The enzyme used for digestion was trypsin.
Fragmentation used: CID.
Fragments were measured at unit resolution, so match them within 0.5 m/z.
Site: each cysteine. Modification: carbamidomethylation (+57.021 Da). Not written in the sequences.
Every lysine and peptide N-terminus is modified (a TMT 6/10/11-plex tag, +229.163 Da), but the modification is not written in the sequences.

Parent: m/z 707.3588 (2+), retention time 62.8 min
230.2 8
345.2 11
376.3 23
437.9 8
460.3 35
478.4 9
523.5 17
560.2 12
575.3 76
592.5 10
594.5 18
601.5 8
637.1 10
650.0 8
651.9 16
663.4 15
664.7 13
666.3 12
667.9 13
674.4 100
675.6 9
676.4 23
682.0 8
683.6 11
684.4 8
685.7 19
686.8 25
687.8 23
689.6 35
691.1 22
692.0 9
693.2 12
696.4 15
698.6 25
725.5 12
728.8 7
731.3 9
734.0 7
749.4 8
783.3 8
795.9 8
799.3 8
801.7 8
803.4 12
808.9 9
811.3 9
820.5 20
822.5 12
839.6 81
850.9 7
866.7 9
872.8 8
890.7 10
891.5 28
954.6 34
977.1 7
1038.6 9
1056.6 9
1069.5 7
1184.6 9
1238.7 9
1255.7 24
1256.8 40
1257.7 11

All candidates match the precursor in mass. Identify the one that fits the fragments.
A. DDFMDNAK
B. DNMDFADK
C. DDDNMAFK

DDDNMAFK, candidate C. Matched b and y ions by option: 7 for A, 5 for B and 14 for C.

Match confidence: 0.99
Interpreted peaks:
345.2  b1+
376.3  y1+
460.3  b2+
523.5  y2+
575.3  b3+
594.5  y3+
698.6  parent-H2O++
725.5  y4+
803.4  b5-NH3+
820.5  b5+
822.5  y5-NH3+
839.6  y5+
891.5  b6+
954.6  y6+
1038.6  b7+
1069.5  y7+